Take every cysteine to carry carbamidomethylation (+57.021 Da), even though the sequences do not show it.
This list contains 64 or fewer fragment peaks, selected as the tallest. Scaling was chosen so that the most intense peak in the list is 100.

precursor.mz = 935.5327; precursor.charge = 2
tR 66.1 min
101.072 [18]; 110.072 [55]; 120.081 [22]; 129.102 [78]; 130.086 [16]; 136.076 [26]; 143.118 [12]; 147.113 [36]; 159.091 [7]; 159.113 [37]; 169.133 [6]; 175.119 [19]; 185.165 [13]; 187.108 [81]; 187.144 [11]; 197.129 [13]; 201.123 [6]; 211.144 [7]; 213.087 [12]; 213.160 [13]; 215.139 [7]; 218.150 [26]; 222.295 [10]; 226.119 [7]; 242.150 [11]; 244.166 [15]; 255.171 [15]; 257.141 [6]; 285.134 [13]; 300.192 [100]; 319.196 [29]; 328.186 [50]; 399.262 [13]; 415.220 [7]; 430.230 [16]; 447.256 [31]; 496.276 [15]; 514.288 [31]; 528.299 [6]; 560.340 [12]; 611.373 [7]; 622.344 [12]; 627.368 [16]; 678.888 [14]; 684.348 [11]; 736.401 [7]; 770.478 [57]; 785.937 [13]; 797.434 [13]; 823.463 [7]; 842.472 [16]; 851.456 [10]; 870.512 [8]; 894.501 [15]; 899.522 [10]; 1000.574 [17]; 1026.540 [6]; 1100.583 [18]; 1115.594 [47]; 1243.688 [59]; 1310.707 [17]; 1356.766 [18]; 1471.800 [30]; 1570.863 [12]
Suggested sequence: SVLVDIKDTEPLIQTAK
Match confidence: almost certain
Alternative assignments: nothing close
PTMs: none
Elemental formula: C83H144N20O28
Calculated mass: 1869.0459 Da
Precursor mass error: +2.6 ppm
Intensity explained: 74%
Bond coverage: 14 of 16
Stretches of unproven order: S1-V2, P11-L12
Peak identities: 147.113 (y1+) | 218.150 (y2+) | 319.196 (y3+) | 447.256 (y4+) | 560.340 (y5+) | 770.478 (y7+) | 899.522 (y8+) | 1000.574 (y9+) | 1115.594 (y10+) | 1243.688 (y11+) | 622.344 (y11++) | 1356.766 (y12+) | 678.888 (y12++) | 1471.800 (y13+) | 736.401 (y13++) | 1570.863 (y14+) | 785.937 (y14++) | 842.472 (y15++) | 187.108 (b2+) | 300.192 (b3+) | 399.262 (b4+) | 514.288 (b5+) | 627.368 (b6+) | 1100.583 (b10+) | 1310.707 (b12+) | 129.102 (y1-H2O+) | 130.086 (y1-NH3+) | 201.123 (y2-NH3+) | 430.230 (y4-NH3+) | 496.276 (b5-H2O+) | 159.113 (a2+) | 185.165 (int VL-CO) | 211.144 (int PL) | 213.160 (int VL) | 242.150 (int IQ) | 328.186 (int LVD) | 101.072 (imm. Q)

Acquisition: Species sampled: Homo sapiens. Experimental condition: material: liver tissue; method: LC-MS/MS, Q Exactive HF. Precursor fragmentation: HCD.